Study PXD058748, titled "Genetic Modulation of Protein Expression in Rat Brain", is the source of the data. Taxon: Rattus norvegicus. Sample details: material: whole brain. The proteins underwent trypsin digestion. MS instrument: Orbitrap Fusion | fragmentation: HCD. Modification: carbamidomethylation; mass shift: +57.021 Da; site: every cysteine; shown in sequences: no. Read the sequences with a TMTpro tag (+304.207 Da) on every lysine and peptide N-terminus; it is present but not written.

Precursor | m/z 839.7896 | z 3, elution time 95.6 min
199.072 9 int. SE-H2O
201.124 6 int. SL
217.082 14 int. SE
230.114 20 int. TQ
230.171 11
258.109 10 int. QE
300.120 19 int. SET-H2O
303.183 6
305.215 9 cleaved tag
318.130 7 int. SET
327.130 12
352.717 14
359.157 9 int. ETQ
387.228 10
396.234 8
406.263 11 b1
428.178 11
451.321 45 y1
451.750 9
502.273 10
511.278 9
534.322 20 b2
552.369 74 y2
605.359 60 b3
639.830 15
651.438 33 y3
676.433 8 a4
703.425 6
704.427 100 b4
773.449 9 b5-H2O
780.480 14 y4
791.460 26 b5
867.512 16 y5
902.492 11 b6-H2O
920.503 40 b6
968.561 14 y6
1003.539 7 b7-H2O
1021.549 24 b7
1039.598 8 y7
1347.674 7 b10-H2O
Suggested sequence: TQAVSETQESLATSEVTK
How sure: 0.99
Mods: only the fixed ones
Chemical formula: C94[13C]14H183N23[15N]4O40
Monoisotopic mass: 2516.3467 Da
Matched intensity: 84%
Order not fixed by the main ion series: Q8-L11